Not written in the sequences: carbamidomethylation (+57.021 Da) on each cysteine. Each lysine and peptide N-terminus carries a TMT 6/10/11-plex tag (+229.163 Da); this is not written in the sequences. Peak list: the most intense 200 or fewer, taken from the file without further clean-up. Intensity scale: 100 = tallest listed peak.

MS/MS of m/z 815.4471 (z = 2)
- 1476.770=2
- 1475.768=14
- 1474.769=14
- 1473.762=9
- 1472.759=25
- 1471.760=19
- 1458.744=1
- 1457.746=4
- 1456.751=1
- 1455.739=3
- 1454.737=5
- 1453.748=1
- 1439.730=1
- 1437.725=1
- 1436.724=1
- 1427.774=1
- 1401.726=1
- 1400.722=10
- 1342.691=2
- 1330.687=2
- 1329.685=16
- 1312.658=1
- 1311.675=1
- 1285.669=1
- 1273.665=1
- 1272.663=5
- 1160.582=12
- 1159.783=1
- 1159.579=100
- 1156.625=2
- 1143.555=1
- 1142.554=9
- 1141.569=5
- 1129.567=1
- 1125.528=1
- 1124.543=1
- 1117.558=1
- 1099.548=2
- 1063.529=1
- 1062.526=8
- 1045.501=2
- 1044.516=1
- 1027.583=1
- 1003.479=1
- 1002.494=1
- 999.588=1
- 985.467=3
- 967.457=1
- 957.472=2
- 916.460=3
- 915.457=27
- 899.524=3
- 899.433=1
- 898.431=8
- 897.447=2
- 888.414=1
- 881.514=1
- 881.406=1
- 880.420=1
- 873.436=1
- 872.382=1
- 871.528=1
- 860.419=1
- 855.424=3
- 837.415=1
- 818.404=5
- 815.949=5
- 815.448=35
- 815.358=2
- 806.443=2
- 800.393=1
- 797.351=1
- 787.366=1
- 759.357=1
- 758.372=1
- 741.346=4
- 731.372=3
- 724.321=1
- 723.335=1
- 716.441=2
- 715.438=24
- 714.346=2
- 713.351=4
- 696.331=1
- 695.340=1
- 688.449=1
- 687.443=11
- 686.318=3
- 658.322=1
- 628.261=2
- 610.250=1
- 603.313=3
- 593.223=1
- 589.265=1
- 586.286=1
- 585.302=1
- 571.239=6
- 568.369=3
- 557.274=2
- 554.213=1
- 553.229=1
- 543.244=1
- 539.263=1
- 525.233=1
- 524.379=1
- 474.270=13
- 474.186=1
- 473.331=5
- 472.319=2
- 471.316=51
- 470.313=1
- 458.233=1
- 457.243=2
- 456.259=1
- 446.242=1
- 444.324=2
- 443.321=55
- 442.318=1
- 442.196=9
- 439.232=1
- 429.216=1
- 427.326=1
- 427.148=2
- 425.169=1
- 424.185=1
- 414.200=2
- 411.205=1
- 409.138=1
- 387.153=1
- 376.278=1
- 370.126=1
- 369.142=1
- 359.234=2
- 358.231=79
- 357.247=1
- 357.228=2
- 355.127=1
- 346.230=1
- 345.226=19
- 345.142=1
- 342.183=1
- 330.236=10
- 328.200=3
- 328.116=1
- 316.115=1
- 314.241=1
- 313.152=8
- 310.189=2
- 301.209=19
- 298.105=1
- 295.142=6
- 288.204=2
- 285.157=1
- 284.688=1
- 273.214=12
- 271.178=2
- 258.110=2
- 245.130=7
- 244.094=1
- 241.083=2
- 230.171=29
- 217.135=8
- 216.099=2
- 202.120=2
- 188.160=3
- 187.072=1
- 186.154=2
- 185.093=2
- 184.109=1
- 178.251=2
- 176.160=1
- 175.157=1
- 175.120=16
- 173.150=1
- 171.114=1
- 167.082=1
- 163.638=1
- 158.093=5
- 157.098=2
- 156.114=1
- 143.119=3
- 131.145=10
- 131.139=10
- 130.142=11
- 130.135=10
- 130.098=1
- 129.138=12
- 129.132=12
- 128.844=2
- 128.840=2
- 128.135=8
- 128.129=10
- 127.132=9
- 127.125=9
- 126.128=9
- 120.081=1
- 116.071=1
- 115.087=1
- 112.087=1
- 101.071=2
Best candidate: AGIPFPSQEEGLR, probability 99%
Chemical formula: C70[13C]4H117N18[15N]O22
Monoisotopic mass: 1628.8725 Da
Precursor mass error: +4.4 ppm
Cleavages seen: 12 of 12
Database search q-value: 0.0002
Organism: Desulfitobacterium hafniense
Neutral mass: 1628.880 Da
Order not fixed by the main ion series: none
Assigned peaks: 175.12 [y1]; 288.20 [y2]; 345.23 [y3]; 474.27 [y4]; 603.31 [y5]; 731.37 [y6]; 818.40 [y7]; 915.46 [y8]; 458.23 [y8++]; 1062.53 [y9]; 1159.58 [y10]; 1272.66 [y11]; 1329.69 [y12]; 301.21 [b1]; 358.23 [b2]; 471.32 [b3]; 568.37 [b4]; 715.44 [b5]; 899.52 [b7]; 1027.58 [b8]; 1156.63 [b9]; 1285.67 [b10]; 1342.69 [b11]; 158.09 [y1-NH3]; 271.18 [y2-NH3]; 328.20 [y3-NH3]; 456.26 [y4-H2O]; 457.24 [y4-NH3]; 585.30 [y5-H2O]; 586.29 [y5-NH3]; 800.39 [y7-H2O]; 897.45 [y8-H2O]; 898.43 [y8-NH3]; 1044.52 [y9-H2O]; 1045.50 [y9-NH3]; 1141.57 [y10-H2O]; 1142.55 [y10-NH3]; 1311.68 [y12-H2O]; 1312.66 [y12-NH3]; 881.51 [b7-H2O]; 273.21 [a1]; 330.24 [a2]; 443.32 [a3]; 687.44 [a5]; 871.53 [a7]; 999.59 [a8]; 806.44 [parent-H2O++]; 815.45 [parent++]; 143.12 [GI-CO internal]; 157.10 [PS-CO internal]; 167.08 [PS-H2O internal]; 171.11 [GI internal]; 185.09 [PS internal]; 187.07 [EG internal]; 216.10 [SQ internal]; 217.14 [PF-CO internal]; 245.13 [PF internal]; 258.11 [QE internal]; 295.14 [PSQ-H2O internal]; 298.11 [EEG-H2O internal]; 313.15 [PSQ internal]; 316.12 [EEG internal]; 342.18 [PFP internal]; 345.14 [SQE internal]; 369.14 [QEE-H2O internal]; 387.15 [QEE internal]; 429.22 [PFPS internal]; 442.20 [PSQE internal]; 474.19 [SQEE internal]; 557.27 [PFPSQ internal]; 571.24 [PSQEE internal]; 628.26 [PSQEEG internal]; 686.32 [PFPSQE internal]; 101.07 [imm Q]; 112.09 [imm R-NH3]; 120.08 [imm F]; 230.17 [intact tag]; 126.13 [reporter]; 127.13 [reporter]; 127.13 [reporter]; 128.13 [reporter]; 128.14 [reporter]; 129.13 [reporter]; 129.14 [reporter]; 130.14 [reporter]; 130.14 [reporter]; 131.14 [reporter]; 131.15 [reporter]; 346.23 [y3 isotope]; 359.23 [b2 isotope]; 444.32 [a3 isotope]; 472.32 [b3 isotope]; 688.45 [a5 isotope]; 716.44 [b5 isotope]; 815.95 [parent++ isotope]; 899.43 [y8-NH3 isotope]; 916.46 [y8 isotope]; 1063.53 [y9 isotope]; 1143.56 [y10-NH3 isotope]; 1160.58 [y10 isotope]; 1273.67 [y11 isotope]; 1330.69 [y12 isotope]

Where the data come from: Sample source (organism): Desulfitobacterium hafniense DCB-2. Recorded for this sample: strain: DCB-2; material: cells; extract: OFF-Gel peptide fraction; fraction: 02. Enzymatic digestion was performed using trypsin. Fragmentation was carried out by HCD, with Orbitrap Fusion Lumos as the instrument.